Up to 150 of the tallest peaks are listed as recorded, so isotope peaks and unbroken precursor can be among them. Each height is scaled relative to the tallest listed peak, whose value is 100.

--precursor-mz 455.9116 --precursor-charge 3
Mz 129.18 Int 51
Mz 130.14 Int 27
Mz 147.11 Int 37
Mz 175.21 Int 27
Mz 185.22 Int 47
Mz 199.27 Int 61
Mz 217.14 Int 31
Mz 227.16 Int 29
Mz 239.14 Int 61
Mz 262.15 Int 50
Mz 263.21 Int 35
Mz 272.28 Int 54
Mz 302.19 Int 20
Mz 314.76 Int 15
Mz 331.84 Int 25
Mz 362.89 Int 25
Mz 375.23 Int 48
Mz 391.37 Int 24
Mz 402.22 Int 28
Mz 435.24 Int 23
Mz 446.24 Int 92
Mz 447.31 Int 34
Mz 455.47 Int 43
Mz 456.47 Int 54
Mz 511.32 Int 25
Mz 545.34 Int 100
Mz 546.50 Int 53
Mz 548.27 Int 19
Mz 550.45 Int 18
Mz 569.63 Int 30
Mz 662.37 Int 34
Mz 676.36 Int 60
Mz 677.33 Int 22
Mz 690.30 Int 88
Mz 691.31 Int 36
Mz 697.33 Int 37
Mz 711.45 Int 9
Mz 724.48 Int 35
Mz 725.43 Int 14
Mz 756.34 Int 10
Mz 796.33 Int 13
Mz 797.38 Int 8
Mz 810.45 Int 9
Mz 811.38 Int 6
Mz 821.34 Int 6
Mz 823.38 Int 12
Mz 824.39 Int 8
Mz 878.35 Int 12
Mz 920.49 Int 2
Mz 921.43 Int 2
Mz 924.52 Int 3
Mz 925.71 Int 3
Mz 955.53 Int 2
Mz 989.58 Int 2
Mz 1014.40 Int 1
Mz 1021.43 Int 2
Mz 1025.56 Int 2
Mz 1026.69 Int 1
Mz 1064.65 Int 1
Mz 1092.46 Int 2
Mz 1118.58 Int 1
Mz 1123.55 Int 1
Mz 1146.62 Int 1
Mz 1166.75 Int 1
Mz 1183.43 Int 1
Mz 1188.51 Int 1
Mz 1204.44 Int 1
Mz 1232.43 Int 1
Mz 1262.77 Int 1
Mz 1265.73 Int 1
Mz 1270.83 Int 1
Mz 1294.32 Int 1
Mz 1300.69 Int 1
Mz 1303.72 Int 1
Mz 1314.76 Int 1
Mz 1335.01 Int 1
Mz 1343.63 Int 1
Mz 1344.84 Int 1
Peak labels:
y1-H2O 129.18
y1 147.11
b2-NH3 227.16
y2 262.15
b5++ 272.28
y3 375.23
b7-H2O++ 402.22
b4 446.24
b4 iso1 447.31
y9++ 511.32
y5 545.34
y6 676.36
y6 iso1 677.33
b6 690.30
b6 iso1 691.31
b7 821.34
y7 823.38
y7 iso1 824.39
b8 878.35
y8 920.49
Match: SRTTPFMGIIDK, 0.99
Chemical formula: C60H100N16O18S
Calculated monoisotopic mass: 1364.7122 Da
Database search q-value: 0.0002
Protein match: Protein TANC2 (Tanc2, A2A690)
Species: Mus musculus
Observed mass: 1364.713 Da
Stretches of unproven order: S1-T3

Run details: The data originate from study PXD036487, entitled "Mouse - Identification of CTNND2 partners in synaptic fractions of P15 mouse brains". The sample under study is from Mus musculus. The study seeks binding partners of the synaptic protein CTNND2 (delta-catenin) in developing synapses. Synaptic membrane fractions from postnatal day 15 mouse brains were immunoprecipitated with an anti-CTNND2 antibody or control rabbit IgG, and the bound proteins were identified by LC-MS/MS. Conditions of this sample: strain: Swiss; material: brain synaptic membrane fraction; time: postnatal day 15. The protein sample was treated with trypsin for digestion. These are HCD spectra acquired on Orbitrap Fusion. Fragment tolerance: 0.5 m/z.